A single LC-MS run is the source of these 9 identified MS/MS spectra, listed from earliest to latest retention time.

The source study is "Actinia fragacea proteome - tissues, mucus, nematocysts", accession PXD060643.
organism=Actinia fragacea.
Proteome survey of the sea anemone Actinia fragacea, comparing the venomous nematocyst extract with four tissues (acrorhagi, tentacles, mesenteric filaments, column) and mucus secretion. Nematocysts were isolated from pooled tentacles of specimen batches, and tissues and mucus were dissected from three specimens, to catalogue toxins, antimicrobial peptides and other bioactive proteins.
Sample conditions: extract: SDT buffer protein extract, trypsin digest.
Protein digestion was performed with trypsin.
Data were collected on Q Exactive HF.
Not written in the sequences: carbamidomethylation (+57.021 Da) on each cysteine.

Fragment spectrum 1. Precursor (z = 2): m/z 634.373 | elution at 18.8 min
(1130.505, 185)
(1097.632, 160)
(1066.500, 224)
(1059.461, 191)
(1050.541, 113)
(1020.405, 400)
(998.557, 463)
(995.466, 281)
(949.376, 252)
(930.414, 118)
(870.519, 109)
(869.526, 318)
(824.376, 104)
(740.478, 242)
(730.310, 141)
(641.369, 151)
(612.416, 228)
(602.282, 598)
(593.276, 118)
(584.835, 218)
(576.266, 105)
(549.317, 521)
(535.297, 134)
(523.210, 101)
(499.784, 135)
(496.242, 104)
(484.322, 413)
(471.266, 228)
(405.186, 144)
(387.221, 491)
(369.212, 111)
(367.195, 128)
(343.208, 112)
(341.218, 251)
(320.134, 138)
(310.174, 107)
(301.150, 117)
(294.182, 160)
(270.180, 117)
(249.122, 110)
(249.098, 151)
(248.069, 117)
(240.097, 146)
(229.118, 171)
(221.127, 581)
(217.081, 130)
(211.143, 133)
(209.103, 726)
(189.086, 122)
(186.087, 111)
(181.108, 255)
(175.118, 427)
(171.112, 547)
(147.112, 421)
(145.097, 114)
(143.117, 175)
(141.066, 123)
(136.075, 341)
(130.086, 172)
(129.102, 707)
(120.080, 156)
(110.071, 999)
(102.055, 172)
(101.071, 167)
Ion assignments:
y1 +R: 175.118
y4 +PVI: 484.322
y5 +K: 612.416
y6 +Q: 740.478
y8 +EE: 998.557
y8²⁺: 499.784
y9 +V: 1097.632
y9²⁺: 549.317
y10²⁺ +A: 584.835
b2 +VA: 171.112
b3 +V: 270.180
a2: 143.117
Q immonium: 101.071
E immonium: 102.055
Candidate: VAVEEQKPVIR - 99%

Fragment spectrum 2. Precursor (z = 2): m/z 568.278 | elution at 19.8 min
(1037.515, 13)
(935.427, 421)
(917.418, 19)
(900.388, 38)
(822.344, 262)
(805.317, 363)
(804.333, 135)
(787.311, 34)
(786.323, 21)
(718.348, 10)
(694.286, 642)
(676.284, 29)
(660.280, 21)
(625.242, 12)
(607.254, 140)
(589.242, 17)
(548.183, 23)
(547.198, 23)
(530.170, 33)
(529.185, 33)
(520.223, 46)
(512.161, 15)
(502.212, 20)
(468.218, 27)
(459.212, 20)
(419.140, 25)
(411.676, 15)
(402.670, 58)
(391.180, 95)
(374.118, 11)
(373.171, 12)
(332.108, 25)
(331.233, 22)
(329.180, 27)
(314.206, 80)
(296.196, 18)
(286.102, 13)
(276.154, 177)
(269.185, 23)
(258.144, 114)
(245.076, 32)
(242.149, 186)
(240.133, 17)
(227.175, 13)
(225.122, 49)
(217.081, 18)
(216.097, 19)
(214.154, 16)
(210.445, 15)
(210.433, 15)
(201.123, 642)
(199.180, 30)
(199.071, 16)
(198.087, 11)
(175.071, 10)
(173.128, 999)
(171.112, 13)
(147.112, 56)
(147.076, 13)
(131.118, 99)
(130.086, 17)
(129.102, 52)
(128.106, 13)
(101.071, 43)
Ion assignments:
y1 +K: 147.112
y2 +E: 276.154
y3 +D: 391.180
y4 +E: 520.223
y5 +S: 607.254
y6 +S: 694.286
y7 +Q: 822.344
y7²⁺: 411.676
y8 +L: 935.427
y8²⁺: 468.218
b2 +SL: 201.123
b3 +L: 314.206
y1-H2O: 129.102
y1-NH3: 130.086
y2-H2O: 258.144
y3-H2O: 373.171
y4-H2O: 502.212
y5-H2O: 589.242
y7-H2O: 804.333
y7-NH3: 805.317
y7-H2O²⁺: 402.670
y8-H2O: 917.418
y8-H2O²⁺: 459.212
b3-H2O: 296.196
a2: 173.128
int SS-CO: 147.076
int SS: 175.071
int QS-H2O: 198.087
int SE-H2O: 199.071
int LL-CO: 199.180
int LQ-CO: 214.154
int QS: 216.097
int SE: 217.081
int LL: 227.175
int LQ: 242.149
int ED: 245.076
int LQS: 329.180
int SED: 332.108
int EDE: 374.118
int SSED: 419.140
Q immonium: 101.071
Candidate: SLLQSSEDEK - 99%

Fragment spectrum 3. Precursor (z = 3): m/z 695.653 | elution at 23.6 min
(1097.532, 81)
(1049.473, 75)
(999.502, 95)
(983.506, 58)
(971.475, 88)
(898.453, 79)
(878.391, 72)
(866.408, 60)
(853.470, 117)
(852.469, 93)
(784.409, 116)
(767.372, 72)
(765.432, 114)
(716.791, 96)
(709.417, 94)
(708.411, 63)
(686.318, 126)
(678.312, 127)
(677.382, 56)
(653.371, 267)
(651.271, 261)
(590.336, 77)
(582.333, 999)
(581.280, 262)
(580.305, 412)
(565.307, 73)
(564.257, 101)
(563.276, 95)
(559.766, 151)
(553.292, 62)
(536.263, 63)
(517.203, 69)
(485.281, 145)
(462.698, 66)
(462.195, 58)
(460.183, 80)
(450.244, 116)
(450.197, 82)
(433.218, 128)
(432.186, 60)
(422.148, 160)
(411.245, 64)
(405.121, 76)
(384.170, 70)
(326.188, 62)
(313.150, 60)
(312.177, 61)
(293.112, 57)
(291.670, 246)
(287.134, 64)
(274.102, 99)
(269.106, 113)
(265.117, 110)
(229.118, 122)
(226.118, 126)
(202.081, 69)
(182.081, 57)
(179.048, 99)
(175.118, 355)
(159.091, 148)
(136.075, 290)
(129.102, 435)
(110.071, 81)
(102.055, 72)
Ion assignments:
y1 +R: 175.118
y4 +PVN: 485.281
y5 +P: 582.333
y5²⁺: 291.670
y6 +A: 653.371
y7 +M: 784.409
y8 +N: 898.453
y9 +T: 999.502
y15²⁺: 878.391
b2 +SN: 202.081
b8²⁺: 462.195
b11²⁺ +YTN: 651.271
b12²⁺ +M: 716.791
y5-NH3: 565.307
b3-NH3: 313.150
int YT: 265.117
int HDYT: 517.203
E immonium: 102.055
H immonium: 110.071
Y immonium: 136.075
b8²⁺ M+1: 462.698
Candidate: SNKPEDHDYTNMAPPVNR - 99%

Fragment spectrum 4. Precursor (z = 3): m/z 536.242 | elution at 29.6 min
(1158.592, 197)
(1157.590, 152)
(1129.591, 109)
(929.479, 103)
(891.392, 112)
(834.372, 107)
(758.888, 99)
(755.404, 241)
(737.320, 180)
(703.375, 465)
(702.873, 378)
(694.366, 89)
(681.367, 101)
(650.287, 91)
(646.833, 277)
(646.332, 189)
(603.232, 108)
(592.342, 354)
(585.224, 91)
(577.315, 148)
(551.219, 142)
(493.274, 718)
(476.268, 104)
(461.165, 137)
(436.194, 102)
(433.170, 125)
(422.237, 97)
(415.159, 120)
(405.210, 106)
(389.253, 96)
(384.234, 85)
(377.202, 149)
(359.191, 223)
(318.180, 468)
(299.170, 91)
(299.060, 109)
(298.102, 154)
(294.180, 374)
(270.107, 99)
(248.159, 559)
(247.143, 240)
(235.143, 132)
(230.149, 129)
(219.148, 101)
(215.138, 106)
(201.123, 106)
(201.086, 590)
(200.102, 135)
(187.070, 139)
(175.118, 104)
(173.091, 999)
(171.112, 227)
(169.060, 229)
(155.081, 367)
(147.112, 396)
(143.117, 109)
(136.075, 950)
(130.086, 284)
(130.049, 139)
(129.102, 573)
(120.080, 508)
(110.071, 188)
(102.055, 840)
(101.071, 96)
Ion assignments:
y1 +R: 175.118
y3 +CT: 436.194
y4 +D: 551.219
y5 +V: 650.287
y6 +S: 737.320
y7 +P: 834.372
y8 +G: 891.392
b5: 603.232
b5-H2O: 585.224
H immonium: 110.071
F immonium: 120.080
Candidate: HGFCTLGPSVDCTR - 90%
Apparently also in the isolation window: AEINRPAEFTVETK, 3+, precursor 535.61. Ions: y1 147.112, b2 201.086, y2 248.159, y3 377.202, y4 476.268, y5 577.315, b6 681.367

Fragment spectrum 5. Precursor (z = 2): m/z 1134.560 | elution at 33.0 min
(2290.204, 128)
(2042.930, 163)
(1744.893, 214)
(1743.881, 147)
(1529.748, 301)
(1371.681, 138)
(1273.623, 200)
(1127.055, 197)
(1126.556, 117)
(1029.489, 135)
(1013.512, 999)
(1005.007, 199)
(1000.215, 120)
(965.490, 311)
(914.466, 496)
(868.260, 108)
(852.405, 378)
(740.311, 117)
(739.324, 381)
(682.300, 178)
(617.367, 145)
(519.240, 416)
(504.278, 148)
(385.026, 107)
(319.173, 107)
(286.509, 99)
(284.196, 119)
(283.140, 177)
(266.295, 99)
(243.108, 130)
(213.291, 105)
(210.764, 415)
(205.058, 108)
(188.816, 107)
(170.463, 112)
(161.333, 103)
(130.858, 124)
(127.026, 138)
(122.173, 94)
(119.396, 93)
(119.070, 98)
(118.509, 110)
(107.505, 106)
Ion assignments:
y9: 914.466
y10 +D: 1029.489
y13 +VDK: 1371.681
y15 +SA: 1529.748
y17 +TI: 1743.881
y20²⁺ +PGQ: 1013.512
b2 +NQ: 243.108
int QPG: 283.140
y17 M+1: 1744.893
Candidate: NQPGQTISAVDKDSPAEQGGLR - 90%

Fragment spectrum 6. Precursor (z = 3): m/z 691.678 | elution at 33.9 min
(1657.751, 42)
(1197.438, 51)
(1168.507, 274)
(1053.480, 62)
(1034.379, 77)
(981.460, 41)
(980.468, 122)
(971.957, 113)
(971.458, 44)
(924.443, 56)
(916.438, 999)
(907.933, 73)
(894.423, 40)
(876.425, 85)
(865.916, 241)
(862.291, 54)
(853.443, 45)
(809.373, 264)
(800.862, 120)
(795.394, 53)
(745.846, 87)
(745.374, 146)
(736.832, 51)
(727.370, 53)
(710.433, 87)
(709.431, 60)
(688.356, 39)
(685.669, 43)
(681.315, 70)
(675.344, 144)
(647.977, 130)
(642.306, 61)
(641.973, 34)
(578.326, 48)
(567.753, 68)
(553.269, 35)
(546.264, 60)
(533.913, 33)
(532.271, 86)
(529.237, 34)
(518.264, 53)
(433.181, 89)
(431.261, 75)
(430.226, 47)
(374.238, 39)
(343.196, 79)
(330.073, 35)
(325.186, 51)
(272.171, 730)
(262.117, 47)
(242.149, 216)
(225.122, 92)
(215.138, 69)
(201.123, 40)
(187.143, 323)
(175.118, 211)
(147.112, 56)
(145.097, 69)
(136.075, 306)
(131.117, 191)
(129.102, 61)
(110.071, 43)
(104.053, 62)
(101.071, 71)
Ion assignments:
y1 +R: 175.118
y4 +EID: 532.271
y9²⁺: 567.753
y11²⁺ +QV: 681.315
y13²⁺ +QQ: 809.373
y14²⁺ +L: 865.916
y15²⁺ +T: 916.438
y16²⁺ +Q: 980.468
b2 +IQ: 242.149
b3 +T: 343.196
y12-NH3²⁺: 736.832
y13-NH3²⁺: 800.862
y15-NH3²⁺: 907.933
y16-H2O²⁺: 971.458
y16-NH3²⁺: 971.957
b2-NH3: 225.122
b3-H2O: 325.186
p-H2O³⁺: 685.669
Q immonium: 101.071
Candidate: IQTLQQQVSERDDEIDR - 99%
Apparently also in the isolation window: TIDEEELQYSR, 2+, precursor 691.82. Ions: b2 215.138, y4 553.269, y6 795.394, y7 924.443, y8 1053.480, y9 1168.507

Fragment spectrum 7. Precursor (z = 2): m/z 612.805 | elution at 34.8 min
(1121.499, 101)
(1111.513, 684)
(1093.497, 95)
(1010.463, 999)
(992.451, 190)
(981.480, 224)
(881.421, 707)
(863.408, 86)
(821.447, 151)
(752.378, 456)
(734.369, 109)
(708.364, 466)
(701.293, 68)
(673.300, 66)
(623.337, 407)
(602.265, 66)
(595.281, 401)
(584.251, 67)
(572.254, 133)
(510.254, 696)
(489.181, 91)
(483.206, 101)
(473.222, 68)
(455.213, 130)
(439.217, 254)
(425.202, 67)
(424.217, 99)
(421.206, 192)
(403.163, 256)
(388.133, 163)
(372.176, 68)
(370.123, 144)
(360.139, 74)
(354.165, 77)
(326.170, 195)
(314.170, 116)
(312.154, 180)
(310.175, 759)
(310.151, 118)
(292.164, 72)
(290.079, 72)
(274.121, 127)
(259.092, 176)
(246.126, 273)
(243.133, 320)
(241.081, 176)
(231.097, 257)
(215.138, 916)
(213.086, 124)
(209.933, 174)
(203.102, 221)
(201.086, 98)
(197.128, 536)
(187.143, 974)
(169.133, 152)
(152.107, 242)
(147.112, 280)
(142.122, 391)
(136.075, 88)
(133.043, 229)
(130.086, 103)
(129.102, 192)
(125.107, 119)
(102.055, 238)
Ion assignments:
y1 +K: 147.112
y2 +Y: 310.175
y3 +E: 439.217
y4 +A: 510.254
y5 +I: 623.337
y6 +E: 752.378
y7 +E: 881.421
y8 +E: 1010.463
y9 +T: 1111.513
b2 +LT: 215.138
b4 +EE: 473.222
b5 +E: 602.265
y1-H2O: 129.102
y1-NH3: 130.086
y2-H2O: 292.164
y3-H2O: 421.206
y6-H2O: 734.369
y7-H2O: 863.408
y8-H2O: 992.451
y9-H2O: 1093.497
b2-H2O: 197.128
b3-H2O: 326.170
b4-H2O: 455.213
b5-H2O: 584.251
a2: 187.143
int AE: 201.086
int TE-CO: 203.102
int TE-H2O: 213.086
int TE: 231.097
int EE-H2O: 241.081
int EI: 243.133
int EE: 259.092
int EIA: 314.170
int EEI-H2O: 354.165
int TEE: 360.139
int EEE-H2O: 370.123
int EEI: 372.176
int EEE: 388.133
int TEEE: 489.181
E immonium: 102.055
Y immonium: 136.075
Candidate: LTEEEIAEYK - 99%

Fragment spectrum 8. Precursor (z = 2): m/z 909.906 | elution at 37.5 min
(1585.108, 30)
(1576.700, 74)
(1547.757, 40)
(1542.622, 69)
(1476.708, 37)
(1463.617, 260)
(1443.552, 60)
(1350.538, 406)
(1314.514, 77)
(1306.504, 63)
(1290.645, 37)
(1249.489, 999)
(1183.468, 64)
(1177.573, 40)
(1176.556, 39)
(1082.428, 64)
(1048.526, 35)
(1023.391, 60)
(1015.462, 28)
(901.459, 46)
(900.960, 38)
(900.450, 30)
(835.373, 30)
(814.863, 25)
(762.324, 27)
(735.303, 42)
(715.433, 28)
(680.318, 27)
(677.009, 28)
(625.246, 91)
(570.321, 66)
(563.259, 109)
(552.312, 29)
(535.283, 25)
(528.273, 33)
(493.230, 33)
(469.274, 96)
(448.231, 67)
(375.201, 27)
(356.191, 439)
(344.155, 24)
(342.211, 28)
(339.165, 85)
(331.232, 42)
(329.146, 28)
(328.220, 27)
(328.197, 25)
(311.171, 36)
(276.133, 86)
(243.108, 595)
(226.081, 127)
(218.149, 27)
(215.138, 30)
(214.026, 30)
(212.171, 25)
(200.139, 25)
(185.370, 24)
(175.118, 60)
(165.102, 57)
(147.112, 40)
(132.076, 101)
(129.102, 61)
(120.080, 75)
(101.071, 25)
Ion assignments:
y1 +R: 175.118
y3 +CI: 448.231
y4 +D: 563.259
y6 +GD: 735.303
y8 +CQ: 1023.391
y10 +PE: 1249.489
y10²⁺: 625.246
y11 +T: 1350.538
y12 +L: 1463.617
y13 +L: 1576.700
b2 +NQ: 243.108
b3 +L: 356.191
b4 +L: 469.274
b5 +T: 570.321
b2-NH3: 226.081
b3-NH3: 339.165
b5-H2O: 552.312
a3: 328.197
int LT: 215.138
int LLT: 328.220
Q immonium: 101.071
Candidate: NQLLTPECQGDDCIR - 99%

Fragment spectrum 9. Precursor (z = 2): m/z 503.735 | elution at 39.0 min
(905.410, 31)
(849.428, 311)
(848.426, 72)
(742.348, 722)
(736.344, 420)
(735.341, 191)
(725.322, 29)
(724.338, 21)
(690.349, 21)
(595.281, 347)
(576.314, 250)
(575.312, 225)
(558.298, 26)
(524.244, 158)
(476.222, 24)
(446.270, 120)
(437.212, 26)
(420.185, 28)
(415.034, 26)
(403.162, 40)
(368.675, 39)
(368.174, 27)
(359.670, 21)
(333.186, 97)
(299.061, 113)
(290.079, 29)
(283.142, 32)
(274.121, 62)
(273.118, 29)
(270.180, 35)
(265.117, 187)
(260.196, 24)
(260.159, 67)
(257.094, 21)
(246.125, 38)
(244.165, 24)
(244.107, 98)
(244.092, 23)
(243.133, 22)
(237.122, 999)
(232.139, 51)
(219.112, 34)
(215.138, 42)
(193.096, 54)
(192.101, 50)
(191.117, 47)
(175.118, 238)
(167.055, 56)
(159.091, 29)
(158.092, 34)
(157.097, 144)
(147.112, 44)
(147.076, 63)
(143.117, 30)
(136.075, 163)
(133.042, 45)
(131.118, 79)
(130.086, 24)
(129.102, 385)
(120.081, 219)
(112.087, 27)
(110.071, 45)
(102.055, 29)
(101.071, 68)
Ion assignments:
y1 +R: 175.118
y3 +FD: 437.212
y4 +S: 524.244
y5 +A: 595.281
y6 +F: 742.348
y7 +Y: 905.410
b2 +TY: 265.117
y1-NH3: 158.092
y2-NH3: 273.118
y3-NH3: 420.185
y6-H2O: 724.338
y6-NH3: 725.322
a2: 237.122
int FA-CO: 191.117
int FA: 219.112
R-NH3 immonium: 112.087
F immonium: 120.081
Y immonium: 136.075
Candidate: TYFASFDR - 99%
Apparently also in the isolation window: GVLCELTGR, 2+, precursor 502.76. Ions: b2 157.097, y2 232.139, b3 270.180, y3 333.186, y4 446.270, y5 575.312, y6 735.341, y7 848.426